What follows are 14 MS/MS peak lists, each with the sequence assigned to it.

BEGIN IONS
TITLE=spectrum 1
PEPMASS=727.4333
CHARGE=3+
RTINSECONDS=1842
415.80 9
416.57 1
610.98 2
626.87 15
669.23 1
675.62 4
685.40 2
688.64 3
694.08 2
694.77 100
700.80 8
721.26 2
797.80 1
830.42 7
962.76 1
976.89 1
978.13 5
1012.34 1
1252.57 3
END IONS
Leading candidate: [+229.1629]-GEVAPK[+229.1629]ET[+79.9663]PK[+229.1629]K[+229.1629] - 90%
Chemical formula: C84[13C]16H171N18[15N]4O28P
Explained intensity: 84%
Matched peaks:
- y3++, 415.80
- b8-H3PO4++, 626.87
- p-H3PO4+++, 694.77
- y6-H3PO4++, 700.80
- y3+, 830.42
- b8-H3PO4+, 1252.57

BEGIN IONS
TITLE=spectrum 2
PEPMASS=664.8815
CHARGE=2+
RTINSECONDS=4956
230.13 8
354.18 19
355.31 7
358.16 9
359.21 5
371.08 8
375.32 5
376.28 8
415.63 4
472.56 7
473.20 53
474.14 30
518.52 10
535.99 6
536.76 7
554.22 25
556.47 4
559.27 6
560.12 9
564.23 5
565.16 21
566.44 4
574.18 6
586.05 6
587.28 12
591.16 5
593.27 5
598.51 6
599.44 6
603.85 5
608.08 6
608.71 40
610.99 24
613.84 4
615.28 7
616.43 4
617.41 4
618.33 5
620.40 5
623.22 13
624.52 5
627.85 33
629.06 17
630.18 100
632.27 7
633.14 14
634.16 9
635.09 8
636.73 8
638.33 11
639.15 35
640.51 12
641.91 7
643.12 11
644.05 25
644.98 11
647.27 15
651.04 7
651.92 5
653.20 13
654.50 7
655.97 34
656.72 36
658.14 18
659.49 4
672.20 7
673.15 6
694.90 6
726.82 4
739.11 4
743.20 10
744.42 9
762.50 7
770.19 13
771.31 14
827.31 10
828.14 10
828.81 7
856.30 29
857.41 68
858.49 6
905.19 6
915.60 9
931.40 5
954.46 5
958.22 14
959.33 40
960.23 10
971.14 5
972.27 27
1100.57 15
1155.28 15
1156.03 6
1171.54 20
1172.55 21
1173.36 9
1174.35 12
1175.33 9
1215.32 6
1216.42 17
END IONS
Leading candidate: [+229.1629]-QDLALGMPVR - 99%
Chemical formula: C55[13C]4H102N15[15N]O16S
Explained intensity: 17%
Matched peaks:
- y3-NH3+, 354.18
- b1+, 358.16
- y3+, 371.08
- b2+, 473.20
- y5+, 559.27
- b4-NH3+, 640.51
- p-H2O++, 655.97
- p-NH3++, 656.72
- y7+, 743.20
- b6+, 827.31
- y8+, 856.30
- y9-NH3+, 954.46

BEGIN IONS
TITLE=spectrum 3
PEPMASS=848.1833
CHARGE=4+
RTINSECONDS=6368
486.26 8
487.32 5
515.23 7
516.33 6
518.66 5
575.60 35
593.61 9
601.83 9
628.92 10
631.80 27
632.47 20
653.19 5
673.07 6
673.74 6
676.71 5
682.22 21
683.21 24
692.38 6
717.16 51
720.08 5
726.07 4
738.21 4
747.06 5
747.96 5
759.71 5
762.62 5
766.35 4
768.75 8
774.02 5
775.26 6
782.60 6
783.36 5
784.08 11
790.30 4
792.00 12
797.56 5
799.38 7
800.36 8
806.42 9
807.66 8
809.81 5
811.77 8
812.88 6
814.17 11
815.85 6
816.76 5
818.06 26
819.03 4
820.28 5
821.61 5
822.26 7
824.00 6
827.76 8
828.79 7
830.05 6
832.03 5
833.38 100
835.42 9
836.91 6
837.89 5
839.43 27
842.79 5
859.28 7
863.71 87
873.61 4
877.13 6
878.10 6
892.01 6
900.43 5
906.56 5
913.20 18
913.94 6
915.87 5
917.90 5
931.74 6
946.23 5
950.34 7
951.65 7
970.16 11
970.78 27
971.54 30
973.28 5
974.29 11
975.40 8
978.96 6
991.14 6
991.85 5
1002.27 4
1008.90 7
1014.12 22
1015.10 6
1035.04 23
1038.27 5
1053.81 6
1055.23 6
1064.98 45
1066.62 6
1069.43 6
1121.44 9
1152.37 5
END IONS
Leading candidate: [+229.1629]-YPSVAC[+57.0215]EILTSDVPQINDALGADESLLNR - 90%
Chemical formula: C143[13C]4H238N37[15N]O51S
Explained intensity: 24%
Matched peaks:
- y4+, 515.23
- b8++, 575.60
- y16++, 863.71
- y17++, 913.20
- y18++, 970.78
- y9+, 974.29
- y9+ iso1, 975.40
- y19++, 1014.12
- y20++, 1064.98
- y21++ or a8+, 1121.44

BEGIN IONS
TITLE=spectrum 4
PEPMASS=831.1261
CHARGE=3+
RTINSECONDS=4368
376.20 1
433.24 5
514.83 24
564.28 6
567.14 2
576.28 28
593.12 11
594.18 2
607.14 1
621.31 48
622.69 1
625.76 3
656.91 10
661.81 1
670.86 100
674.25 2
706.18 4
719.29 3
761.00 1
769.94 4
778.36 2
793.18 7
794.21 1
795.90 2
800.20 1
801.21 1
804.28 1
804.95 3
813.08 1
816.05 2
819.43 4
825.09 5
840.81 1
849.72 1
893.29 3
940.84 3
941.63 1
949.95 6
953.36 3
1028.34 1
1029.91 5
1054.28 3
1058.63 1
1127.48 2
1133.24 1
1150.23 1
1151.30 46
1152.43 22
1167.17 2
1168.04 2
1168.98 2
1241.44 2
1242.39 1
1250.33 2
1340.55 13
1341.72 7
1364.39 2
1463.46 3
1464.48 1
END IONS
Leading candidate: [+229.1629]-SK[+229.1629]PAADVNVPTC[+57.0215]SLC[+57.0215]GK[+229.1629] - 99%
Chemical formula: C98[13C]12H186N25[15N]3O32S2
Explained intensity: 86%
Matched peaks:
- y2+, 433.24
- b6++, 514.83
- b7++, 564.28
- y8-H2O++, 567.14
- y8++, 576.28
- y3+, 593.12
- y3+ iso1, 594.18
- b8++, 621.31
- y9++, 625.76
- b9++, 670.86
- y4+, 706.18
- b10++, 719.29
- b11++, 769.94
- y5+, 793.18
- y5+ iso1, 794.21
- b13++, 893.29
- b14-H2O++, 940.84
- b14++, 949.95
- y6+, 953.36
- b15++, 1029.91
- y7+, 1054.28
- b7+, 1127.48
- y8+, 1151.30
- y8+ iso1, 1152.43
- b8+, 1241.44
- b8+ iso1, 1242.39
- b9+, 1340.55
- b9+ iso1, 1341.72
- y11+, 1463.46
- y11+ iso1, 1464.48

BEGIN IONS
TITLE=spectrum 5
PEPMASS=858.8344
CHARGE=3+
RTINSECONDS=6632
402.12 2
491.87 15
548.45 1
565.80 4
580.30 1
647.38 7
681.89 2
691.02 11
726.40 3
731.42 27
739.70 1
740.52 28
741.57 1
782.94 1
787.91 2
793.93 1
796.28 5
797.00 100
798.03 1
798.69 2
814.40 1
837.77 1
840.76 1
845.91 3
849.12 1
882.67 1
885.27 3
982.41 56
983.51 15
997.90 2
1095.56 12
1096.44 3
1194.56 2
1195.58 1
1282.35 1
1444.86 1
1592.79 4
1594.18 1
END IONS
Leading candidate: [+229.1629]-K[+229.1629]TDTLLYSVLPPSVANELR - 90%
Chemical formula: C111[13C]8H198N26[15N]2O34
Explained intensity: 88%
Matched peaks:
- y9++, 491.87
- b6++, 565.80
- b7++, 647.38
- b8++, 691.02
- b9-H2O++, 731.42
- b9++, 740.52
- b10++, 797.00
- b11++, 845.91
- y9+, 982.41
- y9+ iso1, 983.51
- y10+, 1095.56
- y10+ iso1, 1096.44
- y11+, 1194.56
- y11+ iso1, 1195.58
- b10+, 1592.79

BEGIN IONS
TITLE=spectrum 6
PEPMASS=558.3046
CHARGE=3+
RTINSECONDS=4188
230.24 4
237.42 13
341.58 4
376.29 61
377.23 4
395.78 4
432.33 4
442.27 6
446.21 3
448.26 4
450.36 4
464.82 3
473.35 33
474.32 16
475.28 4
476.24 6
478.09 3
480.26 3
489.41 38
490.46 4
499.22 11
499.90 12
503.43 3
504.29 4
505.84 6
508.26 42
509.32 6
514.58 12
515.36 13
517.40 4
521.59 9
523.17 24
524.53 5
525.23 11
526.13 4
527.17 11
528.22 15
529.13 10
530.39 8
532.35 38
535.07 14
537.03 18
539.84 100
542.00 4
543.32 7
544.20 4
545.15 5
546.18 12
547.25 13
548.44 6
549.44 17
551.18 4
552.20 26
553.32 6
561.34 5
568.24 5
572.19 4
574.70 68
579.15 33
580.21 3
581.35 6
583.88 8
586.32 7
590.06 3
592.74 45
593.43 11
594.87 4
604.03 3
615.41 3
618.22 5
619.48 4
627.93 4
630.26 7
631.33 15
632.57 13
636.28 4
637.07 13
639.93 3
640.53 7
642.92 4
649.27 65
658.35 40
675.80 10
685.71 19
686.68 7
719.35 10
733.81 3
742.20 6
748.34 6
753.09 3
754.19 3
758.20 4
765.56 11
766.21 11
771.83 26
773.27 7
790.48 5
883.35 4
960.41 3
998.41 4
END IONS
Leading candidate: [+229.1629]-AMPEPQDGELK[+229.1629] - 99%
Chemical formula: C67[13C]8H123N15[15N]2O23S
Explained intensity: 27%
Matched peaks:
- y1+, 376.29
- y1+ iso1, 377.23
- b2+, 432.33
- y2+, 489.41
- y2+ iso1, 490.46
- y7++, 508.26
- b8++, 528.22
- b9-H2O++, 583.88
- b9++, 592.74
- b10++, 649.27
- b4+, 658.35
- y5+, 790.48
- b6+, 883.35
- b7+, 998.41

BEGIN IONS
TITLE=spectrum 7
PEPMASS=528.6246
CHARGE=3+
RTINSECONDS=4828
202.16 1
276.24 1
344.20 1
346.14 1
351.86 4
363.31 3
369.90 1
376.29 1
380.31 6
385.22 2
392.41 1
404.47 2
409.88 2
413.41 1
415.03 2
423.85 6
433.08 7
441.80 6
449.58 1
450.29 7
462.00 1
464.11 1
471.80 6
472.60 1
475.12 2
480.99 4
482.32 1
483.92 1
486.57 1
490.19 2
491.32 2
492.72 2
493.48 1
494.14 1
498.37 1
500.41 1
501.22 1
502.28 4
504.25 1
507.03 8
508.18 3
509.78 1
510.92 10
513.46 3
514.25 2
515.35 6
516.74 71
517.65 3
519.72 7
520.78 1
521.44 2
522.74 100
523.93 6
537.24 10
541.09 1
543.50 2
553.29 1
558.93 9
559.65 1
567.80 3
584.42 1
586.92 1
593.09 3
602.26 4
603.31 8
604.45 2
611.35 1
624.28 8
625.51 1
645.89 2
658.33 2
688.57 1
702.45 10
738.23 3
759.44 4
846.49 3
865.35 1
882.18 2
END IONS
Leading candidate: [+229.1629]-LFIVGSNSSSSTR - 99%
Chemical formula: C65[13C]4H115N18[15N]O23
Explained intensity: 49%
Matched peaks:
- y3+, 363.31
- b6++, 423.85
- y9++, 441.80
- y4+, 450.29
- b7-H2O++, 471.80
- y10++, 491.32
- b8-H2O++, 515.35
- p-H2O+++, 522.74
- y5+, 537.24
- b9-H2O++, 558.93
- b9++, 567.80
- b3+, 603.31
- b3+ iso1, 604.45
- y6+, 624.28
- b11-H2O++, 645.89
- b4+, 702.45
- y7+, 738.23
- b5+, 759.44
- b6+, 846.49

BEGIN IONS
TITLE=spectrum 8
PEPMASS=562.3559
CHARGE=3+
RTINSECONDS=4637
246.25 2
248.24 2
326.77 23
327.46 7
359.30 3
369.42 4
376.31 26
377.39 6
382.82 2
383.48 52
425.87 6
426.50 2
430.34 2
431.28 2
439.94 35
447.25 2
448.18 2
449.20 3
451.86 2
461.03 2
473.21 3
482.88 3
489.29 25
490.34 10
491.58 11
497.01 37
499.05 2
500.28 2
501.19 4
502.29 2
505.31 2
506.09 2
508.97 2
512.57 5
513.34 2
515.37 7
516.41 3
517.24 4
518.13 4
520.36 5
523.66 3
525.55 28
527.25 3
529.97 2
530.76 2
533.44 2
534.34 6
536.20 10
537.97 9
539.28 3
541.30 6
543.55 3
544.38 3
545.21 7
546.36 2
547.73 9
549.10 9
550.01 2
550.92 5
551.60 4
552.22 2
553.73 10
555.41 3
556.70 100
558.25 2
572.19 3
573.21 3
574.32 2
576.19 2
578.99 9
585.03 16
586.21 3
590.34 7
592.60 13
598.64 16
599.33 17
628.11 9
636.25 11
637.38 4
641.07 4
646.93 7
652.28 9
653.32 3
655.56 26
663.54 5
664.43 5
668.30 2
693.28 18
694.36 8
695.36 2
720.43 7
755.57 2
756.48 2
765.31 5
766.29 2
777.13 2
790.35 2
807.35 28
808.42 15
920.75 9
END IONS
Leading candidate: [+229.1629]-TLAHLINGFIK[+229.1629] - 99%
Chemical formula: C74[13C]8H135N17[15N]2O18
Explained intensity: 48%
Matched peaks:
- b4++, 326.77
- y1+, 376.31
- y1+ iso1, 377.39
- b5++, 383.48
- b6++, 439.94
- y2+, 489.29
- y2+ iso1, 490.34
- b7++, 497.01
- b3+, 515.37
- b3+ iso1, 516.41
- b8++, 525.55
- b9++, 599.33
- y3+, 636.25
- y3+ iso1, 637.38
- b4+, 652.28
- b4+ iso1, 653.32
- b10++, 655.56
- y4+, 693.28
- y4+ iso1, 694.36
- b5+, 765.31
- b5+ iso1, 766.29
- y5+, 807.35
- y5+ iso1, 808.42

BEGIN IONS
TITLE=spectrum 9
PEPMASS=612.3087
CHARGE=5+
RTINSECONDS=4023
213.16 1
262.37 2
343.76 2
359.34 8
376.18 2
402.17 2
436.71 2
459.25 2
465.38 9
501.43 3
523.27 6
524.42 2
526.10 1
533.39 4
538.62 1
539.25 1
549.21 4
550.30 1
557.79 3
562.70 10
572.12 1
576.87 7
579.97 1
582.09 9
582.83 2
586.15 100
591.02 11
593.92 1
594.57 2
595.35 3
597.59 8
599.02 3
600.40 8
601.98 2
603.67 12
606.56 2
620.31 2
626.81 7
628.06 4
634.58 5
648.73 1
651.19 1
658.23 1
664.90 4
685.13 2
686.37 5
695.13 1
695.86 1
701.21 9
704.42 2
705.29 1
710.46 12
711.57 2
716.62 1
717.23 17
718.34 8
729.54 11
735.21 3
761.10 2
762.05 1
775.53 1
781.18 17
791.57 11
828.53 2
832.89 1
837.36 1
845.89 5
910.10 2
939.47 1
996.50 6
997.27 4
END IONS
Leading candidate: [+229.1629]-GVHYWELTIDRYDNHPDPAFGVAR - 99%
Chemical formula: C137[13C]4H202N37[15N]O39
Explained intensity: 36%
Matched peaks:
- y7++, 359.34
- y4+, 402.17
- y9++, 465.38
- b6++, 501.43
- b3+, 523.27
- b3+ iso1, 524.42
- y5+, 549.21
- y5+ iso1, 550.30
- b7++, 557.79
- y11++, 591.02
- b4+, 686.37
- b15+++, 710.46
- y7+, 717.23
- y7+ iso1, 718.34
- y19+++ or y13++, 729.54
- b17+++, 781.18
- y20+++ or b11-H2O++, 791.57
- y21+++, 845.89
- b14++, 996.50

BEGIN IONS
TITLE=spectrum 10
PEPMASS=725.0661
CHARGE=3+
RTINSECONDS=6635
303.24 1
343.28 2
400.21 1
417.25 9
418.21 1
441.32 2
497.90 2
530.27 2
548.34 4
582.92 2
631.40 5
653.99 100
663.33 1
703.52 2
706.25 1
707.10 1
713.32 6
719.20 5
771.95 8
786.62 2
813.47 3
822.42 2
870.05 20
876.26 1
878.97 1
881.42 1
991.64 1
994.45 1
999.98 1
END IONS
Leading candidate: [+229.1629]-IPLSQLLTSDNMTINQR - 90%
Chemical formula: C90[13C]4H162N25[15N]O30S
Explained intensity: 32%
Matched peaks:
- y3+, 417.25
- y3+ iso1, 418.21
- b7++, 497.90
- y4+, 530.27
- b8++, 548.34
- y5+, 631.40
- p-H2O+++, 719.20
- b12++, 771.95
- b13-H2O++, 813.47
- b13++, 822.42
- b14-H2O++, 870.05

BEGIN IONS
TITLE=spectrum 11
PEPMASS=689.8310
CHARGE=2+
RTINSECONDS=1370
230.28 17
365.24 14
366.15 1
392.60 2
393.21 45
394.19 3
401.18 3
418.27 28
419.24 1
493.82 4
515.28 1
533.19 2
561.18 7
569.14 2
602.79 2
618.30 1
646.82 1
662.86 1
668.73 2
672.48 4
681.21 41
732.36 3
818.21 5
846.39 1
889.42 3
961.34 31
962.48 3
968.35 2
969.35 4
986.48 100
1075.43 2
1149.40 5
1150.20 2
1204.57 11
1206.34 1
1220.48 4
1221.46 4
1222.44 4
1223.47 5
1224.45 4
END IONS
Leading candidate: [+229.1629]-YPAGNNDNER - 99%
Chemical formula: C54[13C]4H88N17[15N]O21
Explained intensity: 83%
Matched peaks:
- a1+, 365.24
- b1+, 393.21
- b1+ iso1, 394.19
- y3-NH3+, 401.18
- y3+, 418.27
- y3+ iso1, 419.24
- y9++, 493.82
- b3+, 561.18
- p-H2O++, 681.21
- b5+, 732.36
- y7+, 818.21
- b6+, 846.39
- y8+, 889.42
- b7+, 961.34
- b7+ iso1, 962.48
- y9-H2O+, 968.35
- y9-NH3+, 969.35
- y9+, 986.48
- b8+, 1075.43
- b9+, 1204.57

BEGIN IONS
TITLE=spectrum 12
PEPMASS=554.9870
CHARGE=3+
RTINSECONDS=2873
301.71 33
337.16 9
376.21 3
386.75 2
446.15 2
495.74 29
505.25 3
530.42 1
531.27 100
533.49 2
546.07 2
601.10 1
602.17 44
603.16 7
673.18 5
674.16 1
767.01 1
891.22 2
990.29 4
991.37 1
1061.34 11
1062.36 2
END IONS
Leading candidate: [+229.1629]-LAQGEYVAPEK[+229.1629] - 99%
Chemical formula: C70[13C]8H125N15[15N]2O22
Explained intensity: 97%
Matched peaks:
- y3++, 301.71
- y4++, 337.16
- y1+, 376.21
- b6++, 446.15
- b7++, 495.74
- y2+, 505.25
- b8++, 531.27
- y3+, 602.17
- y3+ iso1, 603.16
- y4+, 673.18
- y4+ iso1, 674.16
- b6+, 891.22
- b7+, 990.29
- b7+ iso1, 991.37
- b8+, 1061.34
- b8+ iso1, 1062.36

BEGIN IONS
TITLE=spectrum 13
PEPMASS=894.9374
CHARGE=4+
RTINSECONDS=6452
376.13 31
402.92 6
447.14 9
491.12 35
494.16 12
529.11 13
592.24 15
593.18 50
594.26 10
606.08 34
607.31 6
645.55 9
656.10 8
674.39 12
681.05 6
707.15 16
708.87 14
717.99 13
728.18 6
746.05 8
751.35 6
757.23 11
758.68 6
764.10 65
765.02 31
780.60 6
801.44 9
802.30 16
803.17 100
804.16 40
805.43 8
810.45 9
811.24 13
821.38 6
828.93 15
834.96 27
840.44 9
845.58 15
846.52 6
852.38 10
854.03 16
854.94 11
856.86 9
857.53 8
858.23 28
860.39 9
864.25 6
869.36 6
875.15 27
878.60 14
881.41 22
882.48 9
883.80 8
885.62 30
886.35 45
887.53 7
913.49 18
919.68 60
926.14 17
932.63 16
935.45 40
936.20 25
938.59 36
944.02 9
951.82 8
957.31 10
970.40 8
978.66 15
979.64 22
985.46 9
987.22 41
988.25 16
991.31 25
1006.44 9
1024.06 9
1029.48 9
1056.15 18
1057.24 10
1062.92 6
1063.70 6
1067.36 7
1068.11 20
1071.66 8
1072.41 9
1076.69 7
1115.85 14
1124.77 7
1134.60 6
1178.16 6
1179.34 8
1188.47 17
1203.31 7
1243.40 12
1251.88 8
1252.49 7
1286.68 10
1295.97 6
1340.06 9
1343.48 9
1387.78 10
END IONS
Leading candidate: [+229.1629]-YTVPLPSPVQDSENLSGESGSFYEGTDDK[+229.1629] - 99%
Chemical formula: C151[13C]8H240N34[15N]2O57
Explained intensity: 39%
Matched peaks:
- y1+, 376.13
- y6++, 447.14
- y2+, 491.12
- b2+ or b7++, 494.16
- b3+, 593.18
- b3+ iso1, 594.26
- y3+, 606.08
- y4+, 707.15
- y5+, 764.10
- y5+ iso1, 765.02
- b5+, 803.17
- b5+ iso1, 804.16
- y14++, 854.03
- y6-H2O+, 875.15
- b15++, 935.45
- b7+, 987.22
- b7+ iso1, 988.25
- y7+, 1056.15
- y7+ iso1, 1057.24
- b18-H2O++, 1062.92
- y8+, 1203.31
- b22-H2O++, 1251.88
- y24++, 1387.78

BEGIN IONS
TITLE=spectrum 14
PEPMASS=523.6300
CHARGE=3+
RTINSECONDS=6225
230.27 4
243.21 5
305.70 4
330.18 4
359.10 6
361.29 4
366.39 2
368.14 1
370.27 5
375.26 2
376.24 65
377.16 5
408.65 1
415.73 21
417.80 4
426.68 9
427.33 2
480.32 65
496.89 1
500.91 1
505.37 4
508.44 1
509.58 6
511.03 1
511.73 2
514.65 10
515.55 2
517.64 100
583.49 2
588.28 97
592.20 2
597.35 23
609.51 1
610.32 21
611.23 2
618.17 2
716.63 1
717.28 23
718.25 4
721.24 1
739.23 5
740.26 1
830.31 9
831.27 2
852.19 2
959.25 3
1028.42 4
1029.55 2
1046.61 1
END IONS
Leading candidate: [+229.1629]-DC[+57.0215]LVLESFK[+229.1629] - 99%
Chemical formula: C65[13C]8H119N13[15N]2O20S
Explained intensity: 89%
Matched peaks:
- y3++, 305.70
- y4-H2O++, 361.29
- y4++, 370.27
- y1+, 376.24
- y1+ iso1, 377.16
- b5++, 415.73
- y5-H2O++, 417.80
- y5++, 426.68
- b6++, 480.32
- b7-H2O++, 514.65
- p-H2O+++, 517.64
- b8-H2O++, 588.28
- b8++, 597.35
- y3+, 610.32
- y3+ iso1, 611.23
- b3+, 618.17
- b4+, 717.28
- b4+ iso1, 718.25
- y4+, 739.23
- y4+ iso1, 740.26
- b5+, 830.31
- b5+ iso1, 831.27
- b6+, 959.25
- b7-H2O+, 1028.42
- b7-H2O+ iso1, 1029.55

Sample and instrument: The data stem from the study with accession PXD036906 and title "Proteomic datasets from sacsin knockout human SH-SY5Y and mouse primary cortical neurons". The sample analysed here came from Mus musculus. Proteins were cut into peptides with trypsin. Fragmentation by CID. Fragment masses are of low resolution, good to about 0.5 m/z.